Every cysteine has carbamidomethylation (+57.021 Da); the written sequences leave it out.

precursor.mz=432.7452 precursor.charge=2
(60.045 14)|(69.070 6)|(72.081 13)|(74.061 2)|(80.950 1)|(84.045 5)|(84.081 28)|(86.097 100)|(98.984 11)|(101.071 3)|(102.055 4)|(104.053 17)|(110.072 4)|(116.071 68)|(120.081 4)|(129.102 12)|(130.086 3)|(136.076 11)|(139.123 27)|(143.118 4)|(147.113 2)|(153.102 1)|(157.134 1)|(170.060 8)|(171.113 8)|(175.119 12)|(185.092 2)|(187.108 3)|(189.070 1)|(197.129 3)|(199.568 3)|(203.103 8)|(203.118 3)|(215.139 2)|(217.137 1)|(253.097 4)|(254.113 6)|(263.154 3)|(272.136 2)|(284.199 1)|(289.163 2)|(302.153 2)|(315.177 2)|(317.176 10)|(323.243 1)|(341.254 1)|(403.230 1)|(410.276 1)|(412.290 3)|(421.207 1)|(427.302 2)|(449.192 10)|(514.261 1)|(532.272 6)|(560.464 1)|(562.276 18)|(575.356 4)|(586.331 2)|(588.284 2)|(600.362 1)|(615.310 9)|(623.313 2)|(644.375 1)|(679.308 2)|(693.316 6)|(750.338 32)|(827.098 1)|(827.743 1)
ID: KLVAYSSP (99%)
Modifications: none
Chemical formula: C40H65N9O12
Precursor mass error: +0.7 ppm
Share of listed intensity explained: 48%
Backbone bonds with an ion: 6 of 7
Peaks accounted for: 60.045: S immonium, 72.081: V immonium, 84.081: K-NH3 immonium, 86.097: L/I immonium, 116.071: y(1), 136.076: Y immonium, 185.092: y(2)-H2O, 203.103: y(2), 284.199: LVA internal, 323.243: b(3)-H2O, 341.254: b(3), 412.290: b(4), 421.207: VAYS internal, 575.356: b(5), 623.313: y(6), 644.375: b(6)-H2O
Looks chimeric with: IGMLCNR/2 at m/z 432.22, with 171.113: b(2), 175.119: y(1), 289.163: y(2), 302.153: b(3), 449.192: y(3), 562.276: y(4), 693.316: y(5), 750.338: y(6)

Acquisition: The sample is from Schistosoma mansoni. The study maps the proteins of the esophagus and gut of adult Schistosoma mansoni to find vaccine candidates targeted by protective immunity. Dissected esophageal fragments and male heads were compared by shotgun proteomics with the posterior third of the male body, used as a reference proteome for relative quantification. Sample conditions: material: esophageal fragment; time: adult, 45 days after mouse infection. Proteins were cut into peptides with trypsin.